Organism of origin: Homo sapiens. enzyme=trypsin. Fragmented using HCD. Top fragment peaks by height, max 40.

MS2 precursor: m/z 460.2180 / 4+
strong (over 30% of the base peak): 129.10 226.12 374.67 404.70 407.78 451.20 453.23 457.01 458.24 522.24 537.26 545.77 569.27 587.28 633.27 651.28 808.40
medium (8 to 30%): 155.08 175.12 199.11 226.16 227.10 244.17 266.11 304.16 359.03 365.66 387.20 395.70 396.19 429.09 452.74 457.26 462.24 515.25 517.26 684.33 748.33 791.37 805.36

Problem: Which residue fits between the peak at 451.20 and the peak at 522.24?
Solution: Taking the difference yields 71.04, in agreement with alanine (A), residue mass 71.04.

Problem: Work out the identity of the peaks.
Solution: y1 at 175.12 | y2 at 304.16 | y3 at 451.20 | y4 at 522.24 | y5 at 651.28 | y6 at 748.33 | y6^2+ at 374.67 | y7 at 805.36 | b2 at 226.16 | b7 at 808.40 | b7^2+ at 404.70 | b8^2+ at 453.23 | b9^2+ at 517.26 | b10^2+ at 545.77 | y3-64 at 387.20 | y4-64 at 458.24 | y5-64 at 587.28 | y5-18 at 633.27 | y6-64 at 684.33 | y6-18^2+ at 365.66 | b7-17 at 791.37 | b7-18^2+ at 395.70 | b7-17^2+ at 396.19 | b10-17^2+ at 537.26 | int. GP at 155.08 | int. PT at 199.11 | int. PQ at 226.12 | int. EP at 227.10

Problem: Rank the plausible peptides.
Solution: KPTHSQEPQGPEAM[+15.9949]ER (confidence 0.99)